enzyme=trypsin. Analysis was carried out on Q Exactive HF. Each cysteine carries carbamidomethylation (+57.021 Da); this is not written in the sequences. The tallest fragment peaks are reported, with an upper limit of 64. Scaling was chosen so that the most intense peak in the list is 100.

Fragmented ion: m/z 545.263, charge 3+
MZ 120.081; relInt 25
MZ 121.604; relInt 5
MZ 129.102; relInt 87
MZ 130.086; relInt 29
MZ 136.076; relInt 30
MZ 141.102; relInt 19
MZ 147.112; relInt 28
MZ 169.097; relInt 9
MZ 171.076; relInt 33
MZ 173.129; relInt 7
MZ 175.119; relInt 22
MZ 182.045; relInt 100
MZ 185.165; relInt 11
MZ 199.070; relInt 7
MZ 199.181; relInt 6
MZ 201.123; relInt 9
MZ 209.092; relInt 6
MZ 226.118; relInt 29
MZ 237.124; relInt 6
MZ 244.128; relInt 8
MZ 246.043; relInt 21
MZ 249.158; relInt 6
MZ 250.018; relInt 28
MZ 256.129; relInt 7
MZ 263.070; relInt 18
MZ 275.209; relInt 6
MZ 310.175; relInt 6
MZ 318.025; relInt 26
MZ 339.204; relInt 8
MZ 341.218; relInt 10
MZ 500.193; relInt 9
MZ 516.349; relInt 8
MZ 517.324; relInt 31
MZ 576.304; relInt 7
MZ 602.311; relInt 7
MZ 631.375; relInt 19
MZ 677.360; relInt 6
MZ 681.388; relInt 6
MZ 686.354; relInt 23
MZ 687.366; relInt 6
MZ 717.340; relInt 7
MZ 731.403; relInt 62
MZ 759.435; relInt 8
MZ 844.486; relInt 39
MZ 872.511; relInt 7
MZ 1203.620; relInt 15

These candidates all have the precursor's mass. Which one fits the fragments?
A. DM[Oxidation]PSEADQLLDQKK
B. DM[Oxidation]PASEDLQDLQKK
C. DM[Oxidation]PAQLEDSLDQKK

B = DM[Oxidation]PASEDLQDLQKK. Matched b and y ions by option: 6 for A, 10 for B and 7 for C.

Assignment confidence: 99%
Peak identities: 129.102: y1-H2O, 130.086: y1-NH3, 147.112: y1, 686.354: y12 2+, 631.375: y5, 263.070: b2, 1203.620: y10, 516.349: y4, 759.435: y6, 872.511: y7, 602.311: y10 2+, 199.070: b2-CH4SO, 275.209: y2, 677.360: y12-H2O 2+